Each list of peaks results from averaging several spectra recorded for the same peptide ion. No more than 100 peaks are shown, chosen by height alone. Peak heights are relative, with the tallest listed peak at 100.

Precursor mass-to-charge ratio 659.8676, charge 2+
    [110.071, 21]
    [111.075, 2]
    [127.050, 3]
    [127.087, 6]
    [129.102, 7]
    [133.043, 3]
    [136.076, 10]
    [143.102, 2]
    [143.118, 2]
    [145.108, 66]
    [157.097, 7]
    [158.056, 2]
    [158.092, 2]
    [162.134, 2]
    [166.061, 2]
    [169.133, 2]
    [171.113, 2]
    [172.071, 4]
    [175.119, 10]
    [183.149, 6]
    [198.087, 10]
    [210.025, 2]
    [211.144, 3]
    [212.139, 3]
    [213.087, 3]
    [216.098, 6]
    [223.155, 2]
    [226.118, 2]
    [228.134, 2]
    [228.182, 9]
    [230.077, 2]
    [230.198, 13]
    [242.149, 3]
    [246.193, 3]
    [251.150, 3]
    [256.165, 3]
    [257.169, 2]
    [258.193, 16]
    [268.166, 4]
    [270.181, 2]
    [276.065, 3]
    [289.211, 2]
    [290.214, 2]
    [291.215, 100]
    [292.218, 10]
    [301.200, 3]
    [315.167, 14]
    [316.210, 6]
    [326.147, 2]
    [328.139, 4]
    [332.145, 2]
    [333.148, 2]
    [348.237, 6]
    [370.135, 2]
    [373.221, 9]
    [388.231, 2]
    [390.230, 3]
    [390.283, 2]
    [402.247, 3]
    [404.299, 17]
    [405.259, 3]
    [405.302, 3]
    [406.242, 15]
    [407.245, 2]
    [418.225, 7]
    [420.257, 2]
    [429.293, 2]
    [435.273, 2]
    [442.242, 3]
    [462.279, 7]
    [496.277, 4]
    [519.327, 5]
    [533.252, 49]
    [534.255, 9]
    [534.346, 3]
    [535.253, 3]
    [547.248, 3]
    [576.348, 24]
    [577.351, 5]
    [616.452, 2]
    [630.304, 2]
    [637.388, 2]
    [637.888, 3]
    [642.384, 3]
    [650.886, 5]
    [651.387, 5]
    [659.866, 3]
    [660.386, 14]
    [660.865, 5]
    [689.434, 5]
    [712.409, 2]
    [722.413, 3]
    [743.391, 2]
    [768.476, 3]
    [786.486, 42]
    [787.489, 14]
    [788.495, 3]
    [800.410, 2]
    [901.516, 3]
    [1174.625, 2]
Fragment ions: 291.215 y1 +K(itraq4), 406.242 y2 +D, 519.327 y3 +L, 576.348 y4 +G, 689.434 y5 +I, 786.486 y6 +P, 901.516 y7 +D, 258.193 b1 +(itraq4)-I, 418.225 b2 +C(cam), 533.252 b3 +D, 630.304 b4 +P, 743.391 b5 +I, 800.410 b6 +G, 388.231 y2-H2O, 768.476 y6-H2O, 230.198 a1, 390.230 a2, 659.866 precursor 2+, 143.118 internal IG-CO, 171.113 internal IG, 183.149 internal PI-CO, 211.144 internal PI, 213.087 internal DP, 268.166 internal PIG, 276.065 internal C(cam)D, 496.277 internal PIGLD, 133.043 C(cam) immonium, 145.108 cleaved tag, 292.218 y1 isotope, 407.245 y2 isotope, 534.255 b3 isotope, 535.253 b3 2nd isotope, 577.351 y4 isotope, 787.489 y6 isotope, 788.495 y6 2nd isotope
ID: (itraq4)-IC(cam)DPIGLDK(itraq4) (high)
Molecular formula: C52[13C]6H99N13[15N]2O17S
Matched intensity: 60%
Bonds covered: 8 of 8
Residues the ladder does not order: none

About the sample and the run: Origin (species): Plasmodium falciparum. Precursors were fragmented using HCD.